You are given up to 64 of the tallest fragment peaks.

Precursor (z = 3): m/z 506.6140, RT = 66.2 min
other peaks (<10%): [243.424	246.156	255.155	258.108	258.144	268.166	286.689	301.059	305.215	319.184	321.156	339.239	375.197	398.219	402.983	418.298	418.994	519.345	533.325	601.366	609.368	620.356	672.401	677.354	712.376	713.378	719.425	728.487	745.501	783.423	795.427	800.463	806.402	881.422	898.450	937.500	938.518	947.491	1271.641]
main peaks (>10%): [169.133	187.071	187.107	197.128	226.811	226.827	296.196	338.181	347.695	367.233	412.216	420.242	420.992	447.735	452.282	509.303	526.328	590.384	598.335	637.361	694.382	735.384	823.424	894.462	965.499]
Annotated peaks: 187.107 (y2), 258.108 (int GEA), 258.144 (y3), 268.166 (int APV), 296.196 (int PVV), 305.215 (tag ion), 367.233 (int APVV), 452.282 (b1), 509.303 (b2), 609.368 (a3), 637.361 (b3), 677.354 (b4-NH3), 694.382 (b4), 795.427 (a5), 806.402 (b5-NH3), 823.424 (b5), 894.462 (b6), 937.500 (a7), 947.491 (b7-H2O), 965.499 (b7)
Proposed peptide: [+304.2071]-FGQGEAAPVVAPA
Est. probability: 99%
Modified residues: a TMTpro tag on the N-terminus
Chemical formula: C63[13C]7H109N15[15N]2O20
Share of listed intensity explained: 48%
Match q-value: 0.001
Cleavage: one end was not made by the enzyme

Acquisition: Digest: trypsin. The measurements were made on Orbitrap Fusion Lumos.